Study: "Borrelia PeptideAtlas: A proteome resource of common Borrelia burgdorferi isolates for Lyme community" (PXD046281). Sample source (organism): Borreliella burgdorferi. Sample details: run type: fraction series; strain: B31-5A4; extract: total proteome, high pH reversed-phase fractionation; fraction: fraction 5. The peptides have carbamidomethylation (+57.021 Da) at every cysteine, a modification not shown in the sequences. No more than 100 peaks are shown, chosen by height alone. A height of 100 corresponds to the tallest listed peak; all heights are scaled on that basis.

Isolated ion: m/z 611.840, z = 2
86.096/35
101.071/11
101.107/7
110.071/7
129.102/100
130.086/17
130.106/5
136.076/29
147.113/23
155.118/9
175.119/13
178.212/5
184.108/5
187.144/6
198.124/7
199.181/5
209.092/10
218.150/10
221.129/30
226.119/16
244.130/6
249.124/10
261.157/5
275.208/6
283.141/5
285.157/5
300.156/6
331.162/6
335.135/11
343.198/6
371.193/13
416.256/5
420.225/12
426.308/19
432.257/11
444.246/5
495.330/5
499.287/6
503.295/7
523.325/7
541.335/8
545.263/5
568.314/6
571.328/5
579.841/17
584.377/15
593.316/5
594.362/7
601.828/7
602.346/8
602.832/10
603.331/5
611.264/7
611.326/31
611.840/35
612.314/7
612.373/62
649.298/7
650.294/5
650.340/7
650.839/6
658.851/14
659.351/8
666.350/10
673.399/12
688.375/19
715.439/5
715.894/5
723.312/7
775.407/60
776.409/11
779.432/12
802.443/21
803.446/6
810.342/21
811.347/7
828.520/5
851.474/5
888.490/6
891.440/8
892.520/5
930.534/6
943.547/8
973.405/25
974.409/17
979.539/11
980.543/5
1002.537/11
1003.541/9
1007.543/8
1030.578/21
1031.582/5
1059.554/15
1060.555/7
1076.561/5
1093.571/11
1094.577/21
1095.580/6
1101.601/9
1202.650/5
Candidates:
- KSDIITM(ox)ASIK (very high)
Elemental formula: C52H95N13O18S
Matched intensity: 32%
Bonds covered: 6 of 10
Peak annotations: immonium L/I at 86.096, a1 at 101.107, y1-18 at 129.102, y1-17 at 130.086, y1-18 13C at 130.106, y1 at 147.113, b2-18 at 198.124, b3 at 331.162, a4 at 416.256, b4 at 444.246, parent-64(2+) at 579.841, y6-64 at 602.346, parent-18(2+) at 602.832, parent-18(2+) 13C at 603.331, parent(2+) at 611.840, y6 at 666.350, y7-64 at 715.439, y7 at 779.432, y8-64 at 828.520, y8 at 892.520, y9-64 at 943.547, y9 at 1007.543, y10-64 at 1030.578, y10-64 13C at 1031.582, b10 at 1076.561, y10 at 1094.577, y10 13C at 1095.580